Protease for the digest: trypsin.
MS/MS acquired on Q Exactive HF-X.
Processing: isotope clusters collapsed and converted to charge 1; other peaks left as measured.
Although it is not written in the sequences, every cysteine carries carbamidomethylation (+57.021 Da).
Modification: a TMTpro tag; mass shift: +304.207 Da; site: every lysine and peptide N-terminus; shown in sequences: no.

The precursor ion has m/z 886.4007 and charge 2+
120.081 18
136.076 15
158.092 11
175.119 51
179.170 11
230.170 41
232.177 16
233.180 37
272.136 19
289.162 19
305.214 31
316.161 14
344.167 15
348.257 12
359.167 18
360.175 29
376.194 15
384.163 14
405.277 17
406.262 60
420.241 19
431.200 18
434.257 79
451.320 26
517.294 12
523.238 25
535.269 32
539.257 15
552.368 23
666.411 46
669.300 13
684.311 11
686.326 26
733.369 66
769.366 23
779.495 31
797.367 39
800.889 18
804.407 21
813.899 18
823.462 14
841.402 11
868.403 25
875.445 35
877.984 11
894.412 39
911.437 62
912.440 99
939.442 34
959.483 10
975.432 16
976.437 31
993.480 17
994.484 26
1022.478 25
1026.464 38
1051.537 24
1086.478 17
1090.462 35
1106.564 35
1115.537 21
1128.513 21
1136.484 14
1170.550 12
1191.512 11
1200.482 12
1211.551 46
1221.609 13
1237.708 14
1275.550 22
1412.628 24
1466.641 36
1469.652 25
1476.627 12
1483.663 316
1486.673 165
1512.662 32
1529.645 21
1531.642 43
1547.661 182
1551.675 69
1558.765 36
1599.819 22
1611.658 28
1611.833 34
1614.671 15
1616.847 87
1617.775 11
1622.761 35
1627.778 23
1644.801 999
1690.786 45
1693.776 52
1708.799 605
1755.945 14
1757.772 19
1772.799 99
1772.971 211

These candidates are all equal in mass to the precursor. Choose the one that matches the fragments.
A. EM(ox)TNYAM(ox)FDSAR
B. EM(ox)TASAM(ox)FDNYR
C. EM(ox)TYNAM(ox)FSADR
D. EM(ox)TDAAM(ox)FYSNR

D, sequence EM(ox)TDAAM(ox)FYSNR.

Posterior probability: 99%
Labelled peaks:
* 120.081 = immonium F
* 136.076 = immonium Y
* 158.092 = y1-NH3+
* 175.119 = y1+
* 272.136 = y2-NH3+
* 289.162 = y2+
* 305.214 = cleaved tag
* 359.167 = y3-NH3+
* 376.194 = y3+
* 406.262 = a1+
* 434.257 = b1+
* 517.294 = b2-CH4SO+
* 539.257 = y4+
* 669.300 = y5-NH3+
* 686.326 = y5+
* 733.369 = b4-CH4SO+
* 769.366 = y6-CH4SO+
* 797.367 = b4+
* 804.407 = b5-CH4SO+
* 868.403 = b5+
* 875.445 = b6-CH4SO+
* 911.437 = y8-CH4SO+
* 939.442 = b6+
* 975.432 = y8+
* 1022.478 = b7-CH4SO+
* 1026.464 = y9-CH4SO+
* 1086.478 = b7+
* 1090.462 = y9+
* 1191.512 = y10+